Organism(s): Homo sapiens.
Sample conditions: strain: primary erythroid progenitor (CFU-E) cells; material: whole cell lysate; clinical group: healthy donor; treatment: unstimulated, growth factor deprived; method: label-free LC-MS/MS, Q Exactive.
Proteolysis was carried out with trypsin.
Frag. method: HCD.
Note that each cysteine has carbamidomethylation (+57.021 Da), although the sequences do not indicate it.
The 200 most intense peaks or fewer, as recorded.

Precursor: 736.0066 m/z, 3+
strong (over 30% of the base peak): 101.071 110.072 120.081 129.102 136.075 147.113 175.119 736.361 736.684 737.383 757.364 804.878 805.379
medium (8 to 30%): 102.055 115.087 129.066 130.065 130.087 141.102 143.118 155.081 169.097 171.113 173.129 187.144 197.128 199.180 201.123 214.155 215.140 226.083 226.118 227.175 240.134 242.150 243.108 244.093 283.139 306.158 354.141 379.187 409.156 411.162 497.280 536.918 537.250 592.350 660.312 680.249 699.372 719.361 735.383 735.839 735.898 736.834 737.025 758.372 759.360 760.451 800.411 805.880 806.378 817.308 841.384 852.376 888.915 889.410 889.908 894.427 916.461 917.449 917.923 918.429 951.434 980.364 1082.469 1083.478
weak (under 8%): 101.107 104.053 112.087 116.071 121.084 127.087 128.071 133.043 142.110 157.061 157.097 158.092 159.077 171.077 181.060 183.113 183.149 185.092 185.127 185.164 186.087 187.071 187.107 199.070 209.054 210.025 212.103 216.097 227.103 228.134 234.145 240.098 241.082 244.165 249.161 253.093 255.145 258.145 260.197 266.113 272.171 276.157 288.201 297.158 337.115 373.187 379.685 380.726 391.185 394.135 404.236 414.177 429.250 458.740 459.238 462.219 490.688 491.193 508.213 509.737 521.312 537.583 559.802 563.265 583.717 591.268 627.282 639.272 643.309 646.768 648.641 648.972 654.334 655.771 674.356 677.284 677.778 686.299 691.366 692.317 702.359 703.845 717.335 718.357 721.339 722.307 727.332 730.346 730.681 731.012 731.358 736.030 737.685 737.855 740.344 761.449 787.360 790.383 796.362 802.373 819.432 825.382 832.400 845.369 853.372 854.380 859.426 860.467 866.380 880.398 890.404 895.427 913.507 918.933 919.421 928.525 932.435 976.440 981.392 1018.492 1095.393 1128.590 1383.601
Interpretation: ENQGPAPQGMIMGHPPQEMR isolated at M+1 (fairly high, 90%)
Modifications: none | Elemental formula: C91H145N29O29S3 | Calculated mass: 2203.9925 Da | Cleavages seen: 12 of 19 | Protein match: pre-mRNA 3' end processing protein WDR33 (WDR33, Q9C0J8) | Protein's organism: Homo sapiens | Observed mass: 2204.998 Da (M+1 peak)
Matched peaks: 101.071: imm. Q, 102.055: a1, 104.053: imm. M, 110.072: imm. H, 112.087: imm. R-NH3, 158.092: y1-NH3, 175.119: y1, 216.097: a2, 226.083: b2-H2O, 226.118: GPA internal, 244.093: b2, 283.139: QGP internal, 306.158: y2, 354.141: b3-H2O, 379.187: y6^2, 379.685: y6^2 isotope, 411.162: b4-H2O, 414.177: PQGM internal, 508.213: b5-H2O, 563.265: y4, 660.312: y5, 677.284: b7-NH3, 692.317: y12^2, 740.344: y6-NH3, 757.364: y6, 758.372: y6 isotope, 796.362: y14-NH3^2, 804.878: y14^2, 805.379: y14^2 isotope, 805.880: y14^2 2nd isotope, 806.378: y14^2 3rd isotope, 880.398: y16-NH3^2, 888.915: y16^2, 889.410: y16^2 isotope, 889.908: y16^2 2nd isotope, 890.404: y16^2 3rd isotope, 894.427: y7, 895.427: y7 isotope, 951.434: y8, 1082.469: y9, 1083.478: y9 isotope